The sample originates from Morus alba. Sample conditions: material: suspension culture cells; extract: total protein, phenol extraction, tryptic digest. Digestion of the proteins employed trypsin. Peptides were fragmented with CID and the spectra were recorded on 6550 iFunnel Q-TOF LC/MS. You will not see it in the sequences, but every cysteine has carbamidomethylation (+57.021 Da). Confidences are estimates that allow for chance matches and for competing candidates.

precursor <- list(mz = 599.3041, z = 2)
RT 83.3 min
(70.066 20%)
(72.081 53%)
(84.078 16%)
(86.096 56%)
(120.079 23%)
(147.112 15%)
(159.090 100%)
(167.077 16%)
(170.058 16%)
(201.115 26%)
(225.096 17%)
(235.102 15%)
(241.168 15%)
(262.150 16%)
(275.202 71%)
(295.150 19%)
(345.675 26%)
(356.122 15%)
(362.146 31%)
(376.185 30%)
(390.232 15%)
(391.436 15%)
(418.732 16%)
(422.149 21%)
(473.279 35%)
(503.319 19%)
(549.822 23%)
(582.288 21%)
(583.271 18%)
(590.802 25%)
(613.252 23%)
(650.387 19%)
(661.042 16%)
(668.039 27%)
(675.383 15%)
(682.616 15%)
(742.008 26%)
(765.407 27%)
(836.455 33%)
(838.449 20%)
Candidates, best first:
#1 [+27.9949]-FWADFIDKK (prob. 85%)
#2 other (prob. 15%)
Mods: formylation on the N-terminus
Precursor mass error: +5.9 ppm
Explained intensity: 44%
Bonds covered: 7 of 8
Observed mass: 1196.594 Da
Stretches of unproven order: F1-W2
Marked peaks:
ion	m/z
immonium L/I	86.096
immonium F	120.079
y1	147.112
immonium W	159.090
y2	275.202
b2	362.146
internal DFI	376.185
y3	390.232
y7^2	418.732
y4	503.319
y5	650.387
y6	765.407
y7	836.455